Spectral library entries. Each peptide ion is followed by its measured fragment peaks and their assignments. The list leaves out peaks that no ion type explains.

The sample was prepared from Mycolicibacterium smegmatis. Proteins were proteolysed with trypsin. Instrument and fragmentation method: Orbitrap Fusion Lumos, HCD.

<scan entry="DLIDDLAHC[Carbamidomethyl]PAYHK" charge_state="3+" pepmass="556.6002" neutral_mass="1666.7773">
<peakList>
  <Peak mz="147.112" intensity="4.0" label="y1+"/>
  <Peak mz="201.122" intensity="100.0" label="a2+"/>
  <Peak mz="229.117" intensity="30.5" label="b2+"/>
  <Peak mz="266.160" intensity="4.3" label="y2-H2O+"/>
  <Peak mz="284.171" intensity="7.6" label="y2+"/>
  <Peak mz="342.201" intensity="2.5" label="b3+"/>
  <Peak mz="344.144" intensity="10.4" label="internal IDD"/>
  <Peak mz="415.182" intensity="5.1" label="internal DDLA"/>
  <Peak mz="447.232" intensity="2.4" label="y3+"/>
  <Peak mz="456.709" intensity="8.6" label="y7++"/>
  <Peak mz="492.228" intensity="6.9" label="y8++"/>
  <Peak mz="548.769" intensity="6.9" label="y9++"/>
  <Peak mz="606.284" intensity="13.9" label="y10++"/>
  <Peak mz="615.323" intensity="15.0" label="y5+"/>
  <Peak mz="663.797" intensity="34.3" label="y11++"/>
  <Peak mz="711.334" intensity="12.5" label="y12-H2O++"/>
  <Peak mz="720.339" intensity="37.9" label="y12++"/>
  <Peak mz="775.353" intensity="11.0" label="y6+"/>
  <Peak mz="912.413" intensity="10.8" label="y7+"/>
  <Peak mz="983.448" intensity="5.7" label="y8+"/>
</peakList>
</scan>
Estimated probability: 0.99